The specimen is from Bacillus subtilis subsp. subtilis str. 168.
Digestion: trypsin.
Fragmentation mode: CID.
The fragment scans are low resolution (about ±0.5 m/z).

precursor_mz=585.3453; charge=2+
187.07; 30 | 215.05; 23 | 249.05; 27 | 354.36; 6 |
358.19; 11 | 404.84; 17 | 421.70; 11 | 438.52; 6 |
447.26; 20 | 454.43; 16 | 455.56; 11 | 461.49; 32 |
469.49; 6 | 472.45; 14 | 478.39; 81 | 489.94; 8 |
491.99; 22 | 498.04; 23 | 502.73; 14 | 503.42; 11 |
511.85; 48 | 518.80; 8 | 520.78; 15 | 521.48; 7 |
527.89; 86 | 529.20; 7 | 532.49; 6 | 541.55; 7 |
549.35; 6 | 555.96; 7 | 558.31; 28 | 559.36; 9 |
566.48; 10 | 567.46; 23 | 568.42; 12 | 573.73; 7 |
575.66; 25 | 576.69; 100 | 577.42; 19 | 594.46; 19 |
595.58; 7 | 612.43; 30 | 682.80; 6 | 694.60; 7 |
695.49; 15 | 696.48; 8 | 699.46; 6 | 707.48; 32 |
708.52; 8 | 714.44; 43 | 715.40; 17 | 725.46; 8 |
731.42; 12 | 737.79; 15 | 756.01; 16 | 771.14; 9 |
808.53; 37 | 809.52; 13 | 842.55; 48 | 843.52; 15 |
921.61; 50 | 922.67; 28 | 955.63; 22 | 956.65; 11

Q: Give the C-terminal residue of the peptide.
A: E (glutamate).

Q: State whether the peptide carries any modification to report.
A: No, nothing to report.

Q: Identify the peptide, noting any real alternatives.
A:
1) DVLKRPVITE - 99%

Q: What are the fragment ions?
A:
187.07  a2
215.05  b2
249.05  y2
469.49  y8-H2O^2+
478.39  y8^2+
511.85  b9^2+
518.80  y9-H2O^2+
527.89  y9^2+
558.31  y5
559.36  y5 M+1
576.69  p-H2O^2+
594.46  b5-H2O
595.58  b5-H2O M+1
612.43  b5
714.44  y6
715.40  y6 M+1
808.53  b7
809.52  b7 M+1
842.55  y7
843.52  y7 M+1
921.61  b8
922.67  b8 M+1
955.63  y8
956.65  y8 M+1

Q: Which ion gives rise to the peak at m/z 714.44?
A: Identity of m/z 714.44: y6 - the last 6 residues (RPVITE), charge 1+.

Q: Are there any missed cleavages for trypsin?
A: 1: after K4.

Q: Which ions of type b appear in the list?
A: b2, b5, b7, b8 and b9.

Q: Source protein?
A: Large ribosomal subunit protein uL23 (rplW, P42924), residues 6 to 15.